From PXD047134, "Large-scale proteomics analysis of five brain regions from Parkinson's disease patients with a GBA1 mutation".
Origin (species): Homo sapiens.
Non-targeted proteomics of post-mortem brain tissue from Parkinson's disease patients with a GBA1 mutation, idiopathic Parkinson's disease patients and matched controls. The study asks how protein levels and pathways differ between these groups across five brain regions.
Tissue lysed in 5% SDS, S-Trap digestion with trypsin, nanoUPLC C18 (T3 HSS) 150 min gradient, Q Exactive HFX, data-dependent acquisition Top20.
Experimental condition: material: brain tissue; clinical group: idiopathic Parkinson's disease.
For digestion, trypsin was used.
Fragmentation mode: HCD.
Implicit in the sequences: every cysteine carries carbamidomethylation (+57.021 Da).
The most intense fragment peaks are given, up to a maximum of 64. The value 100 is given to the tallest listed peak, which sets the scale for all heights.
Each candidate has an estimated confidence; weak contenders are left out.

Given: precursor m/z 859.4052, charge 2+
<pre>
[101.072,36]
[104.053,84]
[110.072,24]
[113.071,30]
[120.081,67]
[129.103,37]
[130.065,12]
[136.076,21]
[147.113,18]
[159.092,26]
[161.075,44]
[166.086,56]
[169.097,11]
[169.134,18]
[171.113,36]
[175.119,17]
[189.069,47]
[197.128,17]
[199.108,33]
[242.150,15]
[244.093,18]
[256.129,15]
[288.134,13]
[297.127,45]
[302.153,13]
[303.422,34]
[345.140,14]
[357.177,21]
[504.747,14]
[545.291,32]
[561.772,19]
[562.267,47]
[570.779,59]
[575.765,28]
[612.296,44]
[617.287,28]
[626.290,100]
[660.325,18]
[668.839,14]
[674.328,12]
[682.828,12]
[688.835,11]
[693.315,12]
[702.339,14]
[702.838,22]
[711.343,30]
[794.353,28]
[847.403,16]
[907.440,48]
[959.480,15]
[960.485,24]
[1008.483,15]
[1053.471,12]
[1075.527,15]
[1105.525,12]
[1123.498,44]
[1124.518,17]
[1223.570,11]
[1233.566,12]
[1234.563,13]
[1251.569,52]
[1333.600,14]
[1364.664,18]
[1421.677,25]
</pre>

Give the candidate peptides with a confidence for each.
{"TPGTWNHITDQIGMF": 0.99}

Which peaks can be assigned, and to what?
- 101.072: Q immonium
- 104.053: M immonium
- 110.072: H immonium
- 120.081: F immonium
- 159.092: W immonium
- 161.075: internal GM-CO
- 166.086: y1
- 171.113: a2
- 189.069: internal GM
- 199.108: b2
- 242.150: internal QI
- 244.093: internal DQ
- 256.129: b3
- 288.134: internal TW
- 297.127: y2
- 302.153: internal IGM
- 345.140: internal TDQ
- 357.177: b4
- 504.747: b9++
- 562.267: b10++
- 617.287: b11-H2O++
- 626.290: b11++
- 674.328: b12-NH3++
- 682.828: b12++
- 702.339: b13-H2O++
- 702.838: b13-NH3++
- 711.343: b13++
- 794.353: b7
- 907.440: b8
- 1008.483: b9
- 1123.498: b10
- 1223.570: a11
- 1233.566: b11-H2O
- 1234.563: b11-NH3
- 1251.569: b11
- 1364.664: b12
- 1421.677: b13

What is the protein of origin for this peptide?
Aspartate aminotransferase, cytoplasmic (GOT1, P17174), residues 347 to 361.

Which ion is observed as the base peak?
Peak m/z 626.290 -> b11++: the first 11 residues (TPGTWNHITDQ), charge 2+.

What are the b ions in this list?
b2, b3, b4, b7, b8, b9, b10, b11, b12 and b13.